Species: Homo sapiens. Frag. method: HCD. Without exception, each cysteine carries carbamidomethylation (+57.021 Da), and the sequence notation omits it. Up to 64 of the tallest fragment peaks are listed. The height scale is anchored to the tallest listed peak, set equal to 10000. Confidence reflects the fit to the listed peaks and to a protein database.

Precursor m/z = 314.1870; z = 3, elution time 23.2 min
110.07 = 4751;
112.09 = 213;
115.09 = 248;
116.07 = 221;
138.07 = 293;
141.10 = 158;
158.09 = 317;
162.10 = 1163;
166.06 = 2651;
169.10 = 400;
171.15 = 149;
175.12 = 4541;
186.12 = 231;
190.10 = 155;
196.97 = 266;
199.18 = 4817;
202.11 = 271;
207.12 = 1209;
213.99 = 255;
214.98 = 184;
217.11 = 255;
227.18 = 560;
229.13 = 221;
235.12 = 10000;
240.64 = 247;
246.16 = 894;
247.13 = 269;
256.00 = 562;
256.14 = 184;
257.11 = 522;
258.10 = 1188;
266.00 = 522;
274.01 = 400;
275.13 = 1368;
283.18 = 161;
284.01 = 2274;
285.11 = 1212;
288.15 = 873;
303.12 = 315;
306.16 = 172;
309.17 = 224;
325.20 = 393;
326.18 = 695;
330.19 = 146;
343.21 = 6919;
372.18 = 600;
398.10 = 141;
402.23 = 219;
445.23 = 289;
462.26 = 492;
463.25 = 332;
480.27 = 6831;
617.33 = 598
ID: ILPHHPAR, firm, 99%
PTMs: none
Molecular formula: C43H69N15O9
Theoretical neutral mass: 939.5403 Da
Precursor mass error: -1.2 ppm
Organism: Homo sapiens
Order taken from the database: none
Ions assigned:
175.12,y1
246.16,y2
343.21,y3
480.27,y4
240.64,y4^2+
617.33,y5
309.17,y5^2+
227.18,b2
158.09,y1-NH3
229.13,y2-NH3
325.20,y3-H2O
326.18,y3-NH3
462.26,y4-H2O
199.18,a2
141.10,internal PA-CO
169.10,internal PA
207.12,internal PH-CO
235.12,internal PH
247.13,internal HH-CO
275.13,internal HH
306.16,internal HPA
372.18,internal PHH
110.07,H immonium
112.09,R-NH3 immonium